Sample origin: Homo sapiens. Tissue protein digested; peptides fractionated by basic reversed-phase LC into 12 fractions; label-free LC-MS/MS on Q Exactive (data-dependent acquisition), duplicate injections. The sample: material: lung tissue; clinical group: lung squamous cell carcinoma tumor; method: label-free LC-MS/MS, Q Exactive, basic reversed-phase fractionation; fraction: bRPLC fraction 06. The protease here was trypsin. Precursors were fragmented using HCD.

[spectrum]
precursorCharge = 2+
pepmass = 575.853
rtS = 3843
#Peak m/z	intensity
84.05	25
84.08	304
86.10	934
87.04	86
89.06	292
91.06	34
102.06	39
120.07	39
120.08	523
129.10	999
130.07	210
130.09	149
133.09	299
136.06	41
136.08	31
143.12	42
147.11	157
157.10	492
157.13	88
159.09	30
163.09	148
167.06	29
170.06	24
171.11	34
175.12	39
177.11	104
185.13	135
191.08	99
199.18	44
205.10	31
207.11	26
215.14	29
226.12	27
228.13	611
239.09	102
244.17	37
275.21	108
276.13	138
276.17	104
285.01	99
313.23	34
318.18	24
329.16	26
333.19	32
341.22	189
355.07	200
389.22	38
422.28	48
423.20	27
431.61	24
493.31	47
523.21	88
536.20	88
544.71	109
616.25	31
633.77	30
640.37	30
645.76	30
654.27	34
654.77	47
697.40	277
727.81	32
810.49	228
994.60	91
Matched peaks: 147.11: y1, 275.21: y2, 422.28: y3, 493.31: y4, 697.40: y6, 810.49: y7, 994.60: y9, 157.10: b1, 228.13: b2, 341.22: b3, 130.09: y1-NH3, 129.10: a1, 313.23: a3, 143.12: internal LG-CO, 157.13: internal AI-CO, 171.11: internal LG, 185.13: internal AI, 205.10: internal GF, 276.13: internal GFA, 276.17: internal FK, 389.22: internal LGFA, 423.20: internal GFAF, 84.08: Imm-K-NH3, 86.10: Imm-L/I, 120.08: Imm-F
Best hit: [+43.0058]-IAILGFAFKK - firm
Molecular formula: C57H91N13O12
Calculated monoisotopic mass: 1149.6910 Da
Matched intensity: 68%
From protein: UDP-glucose 6-dehydrogenase (UGDH, O60701)
Residues the ladder does not order: G5-F6